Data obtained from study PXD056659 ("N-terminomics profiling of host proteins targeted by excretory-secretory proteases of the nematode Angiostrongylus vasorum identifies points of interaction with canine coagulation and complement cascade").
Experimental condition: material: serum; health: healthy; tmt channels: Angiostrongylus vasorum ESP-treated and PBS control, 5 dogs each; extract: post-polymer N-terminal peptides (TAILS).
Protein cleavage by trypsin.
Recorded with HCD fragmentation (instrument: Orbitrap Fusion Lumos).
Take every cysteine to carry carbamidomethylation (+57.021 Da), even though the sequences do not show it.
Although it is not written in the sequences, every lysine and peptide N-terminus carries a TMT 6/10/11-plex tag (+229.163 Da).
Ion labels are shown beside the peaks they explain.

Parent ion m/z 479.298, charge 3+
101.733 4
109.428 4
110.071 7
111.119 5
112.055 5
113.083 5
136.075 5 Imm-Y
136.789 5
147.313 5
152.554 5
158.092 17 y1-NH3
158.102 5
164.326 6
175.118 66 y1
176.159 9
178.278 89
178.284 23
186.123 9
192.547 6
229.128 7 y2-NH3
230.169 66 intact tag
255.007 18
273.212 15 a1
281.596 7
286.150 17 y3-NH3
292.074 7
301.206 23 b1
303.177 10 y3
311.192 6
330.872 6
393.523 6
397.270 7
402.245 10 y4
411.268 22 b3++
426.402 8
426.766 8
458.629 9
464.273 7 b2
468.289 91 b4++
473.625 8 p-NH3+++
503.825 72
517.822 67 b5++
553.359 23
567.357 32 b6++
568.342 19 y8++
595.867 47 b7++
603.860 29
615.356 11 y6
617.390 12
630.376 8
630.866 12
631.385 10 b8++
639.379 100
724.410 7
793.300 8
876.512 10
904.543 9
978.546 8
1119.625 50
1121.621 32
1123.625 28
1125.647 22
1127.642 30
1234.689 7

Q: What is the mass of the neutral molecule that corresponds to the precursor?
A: From (m/z − 1.00728) × 3 we get 1434.872 Da.

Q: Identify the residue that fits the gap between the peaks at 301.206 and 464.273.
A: Spacing 163.067 -> tyrosine (Y), residue mass 163.063.

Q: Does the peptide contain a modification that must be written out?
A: Modifications to report: none.

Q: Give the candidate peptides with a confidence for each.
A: AYKNVVGAR, probability 0.99

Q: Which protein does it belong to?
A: Tyrosine 3-monooxygenase/tryptophan 5-monooxygenase activation protein eta (YWHAH, A0A8I3SAI8, Canis lupus), residues 204 to 212 (not unique: other genes encoding it, 15).

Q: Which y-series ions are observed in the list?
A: y1, y3, y4, y6 and y8.

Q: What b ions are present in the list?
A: b1, b2, b3, b4, b5, b6, b7 and b8.